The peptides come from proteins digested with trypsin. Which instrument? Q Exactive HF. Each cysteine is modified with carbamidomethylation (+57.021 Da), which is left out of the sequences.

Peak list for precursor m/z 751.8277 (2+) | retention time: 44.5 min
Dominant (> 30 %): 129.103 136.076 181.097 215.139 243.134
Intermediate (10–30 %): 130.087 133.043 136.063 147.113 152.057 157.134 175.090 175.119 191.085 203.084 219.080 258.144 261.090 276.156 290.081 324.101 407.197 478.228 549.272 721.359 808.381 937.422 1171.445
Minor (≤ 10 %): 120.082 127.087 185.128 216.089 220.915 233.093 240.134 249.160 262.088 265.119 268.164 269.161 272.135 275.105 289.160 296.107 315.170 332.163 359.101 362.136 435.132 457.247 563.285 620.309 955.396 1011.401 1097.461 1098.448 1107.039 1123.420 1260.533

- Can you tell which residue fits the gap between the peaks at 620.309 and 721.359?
  With a residue mass of 101.048, threonine (T) matches the gap of 101.050.

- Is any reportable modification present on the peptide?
  The answer is no.

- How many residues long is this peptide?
  13 amino acid residues.

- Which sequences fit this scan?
  IEYCESTAAAMEK (near certain, 99%)

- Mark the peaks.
  y1-H2O+ = 129.103, y1-NH3+ = 130.087, imm(C(cam)) = 133.043, imm(Y) = 136.076, y1+ = 147.113, AM-CO internal = 175.090, AM internal = 203.084, a2+ = 215.139, b2+ = 243.134, y2-H2O+ = 258.144, ME internal = 261.090, CE-CO internal = 262.088, y2+ = 276.156, CE internal = 290.081, YC-CO internal = 296.107, TAAA internal = 315.170, YC internal = 324.101, y3+ = 407.197, y4+ = 478.228, y5+ = 549.272, y6+ = 620.309, y7+ = 721.359, y8+ = 808.381, y9+ = 937.422, y10+ = 1097.461, y11+ = 1260.533